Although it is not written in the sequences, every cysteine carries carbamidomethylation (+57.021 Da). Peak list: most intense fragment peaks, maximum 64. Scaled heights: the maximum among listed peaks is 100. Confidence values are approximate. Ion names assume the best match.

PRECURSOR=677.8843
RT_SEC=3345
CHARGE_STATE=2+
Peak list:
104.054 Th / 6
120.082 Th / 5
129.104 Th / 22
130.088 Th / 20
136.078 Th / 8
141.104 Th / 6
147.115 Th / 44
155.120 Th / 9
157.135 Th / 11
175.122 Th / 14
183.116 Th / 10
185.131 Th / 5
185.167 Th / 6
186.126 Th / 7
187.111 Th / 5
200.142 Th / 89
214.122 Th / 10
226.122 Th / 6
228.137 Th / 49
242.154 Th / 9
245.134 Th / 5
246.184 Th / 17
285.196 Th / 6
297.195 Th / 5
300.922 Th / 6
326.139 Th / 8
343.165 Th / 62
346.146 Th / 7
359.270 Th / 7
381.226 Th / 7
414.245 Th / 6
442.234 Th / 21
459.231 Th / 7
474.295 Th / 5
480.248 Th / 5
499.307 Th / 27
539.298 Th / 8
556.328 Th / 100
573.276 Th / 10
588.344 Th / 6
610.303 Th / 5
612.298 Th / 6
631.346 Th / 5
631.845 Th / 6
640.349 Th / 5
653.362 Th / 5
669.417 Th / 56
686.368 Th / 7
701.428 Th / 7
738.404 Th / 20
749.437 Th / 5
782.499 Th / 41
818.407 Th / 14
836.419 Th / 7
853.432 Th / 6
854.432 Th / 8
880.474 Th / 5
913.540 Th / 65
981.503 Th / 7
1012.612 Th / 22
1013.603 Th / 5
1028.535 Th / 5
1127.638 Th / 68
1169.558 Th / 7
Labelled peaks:
m/z 104.054: immonium M
m/z 175.122: y1
m/z 200.142: a2
m/z 226.122: internal PQ
m/z 228.137: b2
m/z 245.134: internal ML
m/z 326.139: b3-NH3
m/z 343.165: b3
m/z 346.146: internal DVM
m/z 442.234: b4
m/z 459.231: internal IDVM
m/z 499.307: y4
m/z 539.298: y5-NH3
m/z 556.328: y5
m/z 573.276: b5
m/z 669.417: y6
m/z 686.368: b6
m/z 782.499: y7
m/z 913.540: y8
m/z 1012.612: y9
m/z 1127.638: y10
Top hit: NIDVMLLGPQVR (confidence 90%)
Molecular formula: C59H103N17O17S
Calculated monoisotopic mass: 1353.7439 Da
Error: +7.5 ppm
Intensity explained: 64%
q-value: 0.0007
Precursor neutral mass: 1353.754 Da
Likely also present: ALGMQDPFAFTR (2+), giving b2 185.131, b3 242.154, y6 738.404, y7 853.432, y10 1169.558

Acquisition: The protein sample was treated with trypsin for digestion. The instrument was Q Exactive HF-X, and the fragmentation method was HCD.